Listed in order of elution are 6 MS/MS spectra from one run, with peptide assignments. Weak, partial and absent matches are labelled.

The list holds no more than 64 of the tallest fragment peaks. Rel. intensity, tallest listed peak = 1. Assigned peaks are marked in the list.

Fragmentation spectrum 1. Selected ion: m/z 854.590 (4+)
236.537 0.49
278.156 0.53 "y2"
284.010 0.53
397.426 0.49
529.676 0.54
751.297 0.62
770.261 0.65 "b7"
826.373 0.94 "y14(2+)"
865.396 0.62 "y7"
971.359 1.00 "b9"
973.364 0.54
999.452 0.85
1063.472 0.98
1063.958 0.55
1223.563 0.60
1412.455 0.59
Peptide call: DSSHNNDSNC[Carbamidomethyl]C[Carbamidomethyl]EDTQDSDINELSNKEEMK - 60%; something unlisted - 40%

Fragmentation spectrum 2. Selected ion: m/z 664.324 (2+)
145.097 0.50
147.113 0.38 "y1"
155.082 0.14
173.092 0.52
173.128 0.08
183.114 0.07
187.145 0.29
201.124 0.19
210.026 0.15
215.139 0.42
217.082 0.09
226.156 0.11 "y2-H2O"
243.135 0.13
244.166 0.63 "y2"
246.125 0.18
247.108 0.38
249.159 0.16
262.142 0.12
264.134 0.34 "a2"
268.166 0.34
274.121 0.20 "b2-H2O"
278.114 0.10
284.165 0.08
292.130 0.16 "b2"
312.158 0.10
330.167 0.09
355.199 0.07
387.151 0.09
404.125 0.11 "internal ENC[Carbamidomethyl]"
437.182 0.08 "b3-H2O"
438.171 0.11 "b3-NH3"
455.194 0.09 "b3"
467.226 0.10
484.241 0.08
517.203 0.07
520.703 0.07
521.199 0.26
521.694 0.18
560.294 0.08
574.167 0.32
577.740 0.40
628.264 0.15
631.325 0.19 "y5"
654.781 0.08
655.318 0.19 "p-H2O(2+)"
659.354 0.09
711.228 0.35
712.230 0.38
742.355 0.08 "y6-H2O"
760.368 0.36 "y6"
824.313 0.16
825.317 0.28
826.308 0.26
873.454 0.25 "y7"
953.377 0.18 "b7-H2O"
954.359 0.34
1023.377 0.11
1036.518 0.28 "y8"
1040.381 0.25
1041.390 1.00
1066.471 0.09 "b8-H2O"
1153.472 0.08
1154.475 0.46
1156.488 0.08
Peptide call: QYYIENC[Carbamidomethyl]LPK - 99%
Theoretical neutral mass: 1326.6278 Da

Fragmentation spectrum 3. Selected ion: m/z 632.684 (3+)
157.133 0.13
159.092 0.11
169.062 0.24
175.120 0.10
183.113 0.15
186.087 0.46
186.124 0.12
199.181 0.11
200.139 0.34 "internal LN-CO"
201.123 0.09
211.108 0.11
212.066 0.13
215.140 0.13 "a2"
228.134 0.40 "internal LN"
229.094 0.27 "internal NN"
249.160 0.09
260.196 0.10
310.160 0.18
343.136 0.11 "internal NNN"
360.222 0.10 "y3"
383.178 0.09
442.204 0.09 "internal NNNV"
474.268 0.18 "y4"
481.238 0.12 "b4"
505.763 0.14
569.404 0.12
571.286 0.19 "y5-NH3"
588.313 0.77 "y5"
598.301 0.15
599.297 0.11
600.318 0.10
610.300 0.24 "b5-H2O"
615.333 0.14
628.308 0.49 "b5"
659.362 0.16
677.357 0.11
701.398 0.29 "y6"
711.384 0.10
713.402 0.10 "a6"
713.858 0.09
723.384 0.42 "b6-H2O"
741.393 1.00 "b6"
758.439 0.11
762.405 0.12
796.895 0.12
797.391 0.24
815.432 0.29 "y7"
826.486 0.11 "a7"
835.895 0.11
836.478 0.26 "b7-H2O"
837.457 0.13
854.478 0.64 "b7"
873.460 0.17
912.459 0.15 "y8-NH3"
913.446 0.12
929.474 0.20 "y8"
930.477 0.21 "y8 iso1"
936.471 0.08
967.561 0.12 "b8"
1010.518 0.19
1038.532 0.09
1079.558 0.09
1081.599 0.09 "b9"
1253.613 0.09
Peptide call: ELTHFLILNNINNNVK - 99%
Theoretical neutral mass: 1895.0265 Da

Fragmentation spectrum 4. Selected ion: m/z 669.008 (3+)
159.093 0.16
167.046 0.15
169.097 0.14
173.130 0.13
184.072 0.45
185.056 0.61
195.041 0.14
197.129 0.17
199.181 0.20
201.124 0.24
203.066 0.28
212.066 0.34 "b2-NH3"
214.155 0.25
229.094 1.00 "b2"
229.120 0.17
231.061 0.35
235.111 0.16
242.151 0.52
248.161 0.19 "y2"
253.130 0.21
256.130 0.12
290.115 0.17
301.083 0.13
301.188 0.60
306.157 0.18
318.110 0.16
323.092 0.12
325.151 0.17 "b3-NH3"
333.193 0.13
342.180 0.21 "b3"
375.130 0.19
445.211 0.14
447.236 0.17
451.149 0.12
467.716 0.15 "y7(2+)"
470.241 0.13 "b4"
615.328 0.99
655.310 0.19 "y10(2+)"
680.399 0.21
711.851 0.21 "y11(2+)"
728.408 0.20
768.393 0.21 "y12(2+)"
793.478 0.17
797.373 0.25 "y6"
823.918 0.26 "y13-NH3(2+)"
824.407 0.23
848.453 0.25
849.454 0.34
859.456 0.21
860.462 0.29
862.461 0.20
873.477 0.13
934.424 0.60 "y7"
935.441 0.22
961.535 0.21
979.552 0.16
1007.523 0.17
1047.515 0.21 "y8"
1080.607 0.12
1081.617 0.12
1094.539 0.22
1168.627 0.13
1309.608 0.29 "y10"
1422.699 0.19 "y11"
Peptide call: NNIQIIDFIHEEYQTK - 99%
Theoretical neutral mass: 2003.9953 Da
Likely co-fragmented peptide: DDDGYDLDSFMIPAHYK [z=3] - 231.061 (b2); 447.236 (y3); 615.328 (y5); 728.408 (y6); 859.456 (y7)

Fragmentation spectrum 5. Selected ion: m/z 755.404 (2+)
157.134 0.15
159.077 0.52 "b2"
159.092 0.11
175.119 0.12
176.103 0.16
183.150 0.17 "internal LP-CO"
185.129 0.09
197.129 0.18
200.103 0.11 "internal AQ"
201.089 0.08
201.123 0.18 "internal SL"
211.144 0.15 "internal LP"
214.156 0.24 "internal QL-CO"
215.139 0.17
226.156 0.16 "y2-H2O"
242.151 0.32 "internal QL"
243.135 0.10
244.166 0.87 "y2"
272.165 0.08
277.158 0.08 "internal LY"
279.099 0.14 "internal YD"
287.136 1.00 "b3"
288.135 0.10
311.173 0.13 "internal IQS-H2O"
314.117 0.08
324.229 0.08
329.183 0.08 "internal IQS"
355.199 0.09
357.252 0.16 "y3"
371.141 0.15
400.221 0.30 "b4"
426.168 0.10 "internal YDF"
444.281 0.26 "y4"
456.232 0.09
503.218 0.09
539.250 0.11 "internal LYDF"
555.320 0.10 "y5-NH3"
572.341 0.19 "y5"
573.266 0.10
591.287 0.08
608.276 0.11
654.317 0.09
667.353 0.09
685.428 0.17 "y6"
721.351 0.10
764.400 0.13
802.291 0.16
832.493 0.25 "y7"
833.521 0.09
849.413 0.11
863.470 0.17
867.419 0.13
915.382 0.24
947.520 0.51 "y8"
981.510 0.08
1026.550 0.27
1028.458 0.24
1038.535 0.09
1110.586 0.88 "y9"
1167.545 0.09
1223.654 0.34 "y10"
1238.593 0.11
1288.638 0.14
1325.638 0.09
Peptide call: SAQLYDFIQSLPK - 99%
Theoretical neutral mass: 1508.7875 Da

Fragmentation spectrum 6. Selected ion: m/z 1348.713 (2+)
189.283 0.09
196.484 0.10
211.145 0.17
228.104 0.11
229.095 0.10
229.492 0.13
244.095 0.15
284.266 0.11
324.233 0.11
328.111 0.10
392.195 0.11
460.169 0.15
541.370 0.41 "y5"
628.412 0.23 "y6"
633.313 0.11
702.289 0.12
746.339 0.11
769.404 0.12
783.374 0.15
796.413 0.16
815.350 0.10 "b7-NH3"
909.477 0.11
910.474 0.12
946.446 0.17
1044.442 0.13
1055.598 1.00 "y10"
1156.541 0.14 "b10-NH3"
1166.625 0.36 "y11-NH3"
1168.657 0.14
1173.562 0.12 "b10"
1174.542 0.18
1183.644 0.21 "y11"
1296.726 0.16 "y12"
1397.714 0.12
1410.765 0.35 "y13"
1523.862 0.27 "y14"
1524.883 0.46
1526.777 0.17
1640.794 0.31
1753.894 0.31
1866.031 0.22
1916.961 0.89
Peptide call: FVDENNLNNILNIQPGC[Carbamidomethyl]LSPLAIK - 90%
Theoretical neutral mass: 2695.4003 Da

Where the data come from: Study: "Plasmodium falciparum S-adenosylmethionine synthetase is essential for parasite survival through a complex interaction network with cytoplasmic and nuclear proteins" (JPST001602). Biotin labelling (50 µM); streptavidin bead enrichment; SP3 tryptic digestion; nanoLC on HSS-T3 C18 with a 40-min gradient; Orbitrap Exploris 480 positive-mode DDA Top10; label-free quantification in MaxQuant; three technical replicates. Experimental condition: organism: Plasmodium falciparum; strain: NF54; extract: streptavidin pull-down of biotinylated proteins; method: nanoLC-MS/MS Orbitrap Exploris 480 DDA positive mode. Protease used: trypsin. Which fragmentation method? HCD.